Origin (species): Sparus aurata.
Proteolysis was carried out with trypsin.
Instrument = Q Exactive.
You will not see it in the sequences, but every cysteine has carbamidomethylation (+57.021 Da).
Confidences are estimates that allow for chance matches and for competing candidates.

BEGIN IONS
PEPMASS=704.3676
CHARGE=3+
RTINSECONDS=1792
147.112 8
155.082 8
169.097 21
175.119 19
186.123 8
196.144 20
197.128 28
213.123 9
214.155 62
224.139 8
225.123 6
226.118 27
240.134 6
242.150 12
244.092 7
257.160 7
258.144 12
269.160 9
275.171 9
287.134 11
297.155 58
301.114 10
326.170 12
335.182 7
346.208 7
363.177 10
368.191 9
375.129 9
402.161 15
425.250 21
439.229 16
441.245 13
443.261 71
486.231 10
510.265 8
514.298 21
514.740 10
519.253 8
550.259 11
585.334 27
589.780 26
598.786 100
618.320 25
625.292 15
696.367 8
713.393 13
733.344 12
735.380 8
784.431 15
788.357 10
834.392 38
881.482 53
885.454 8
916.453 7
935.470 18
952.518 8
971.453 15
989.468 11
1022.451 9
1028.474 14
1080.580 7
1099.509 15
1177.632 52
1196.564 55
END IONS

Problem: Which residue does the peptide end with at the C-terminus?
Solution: Lysine, K.

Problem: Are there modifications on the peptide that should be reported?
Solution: No modification to report.

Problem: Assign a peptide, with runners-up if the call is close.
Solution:
1. QITGQDYKPGAAPAQAAPAQK (0.99)

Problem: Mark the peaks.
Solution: y4 = 443.261, a2 = 214.155, internal PAQ = 297.155, y9 = 881.482, y13 = 1177.632, internal PGA = 226.118, y6 = 585.334, internal AP = 169.097, y5 = 514.298, y4-H2O = 425.250, y19 2+ = 935.470, internal PAQAA = 439.229, y8 = 784.431, internal TGQD = 402.161, b6-H2O = 625.292, y7 = 713.393, y9 2+ = 441.245, b2 = 242.150, y2-NH3 = 258.144, b3-NH3 = 326.170, internal TGQ = 287.134, internal GQD = 301.114, b7-H2O = 788.357, internal APAQ = 368.191, y2 = 275.171, y7-NH3 = 696.367, y1 = 147.112, y10 = 952.518, b5-H2O = 510.265, internal PG = 155.082, b2-H2O = 224.139, internal QD = 244.092, b8-H2O = 916.453, y2-H2O = 257.160, y12 = 1080.580, y3 = 346.208, b2-NH3 = 225.123, internal AAP = 240.134

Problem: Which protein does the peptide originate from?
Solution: Bifunctional glutamate/proline--tRNA ligase (EPRS1, A0A671YUF6), residues 949 to 969.

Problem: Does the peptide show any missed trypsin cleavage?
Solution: Zero missed sites.

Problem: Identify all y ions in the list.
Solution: y1, y2, y3, y4, y5, y6, y7, y8, y9, y10, y12, y13 and y19.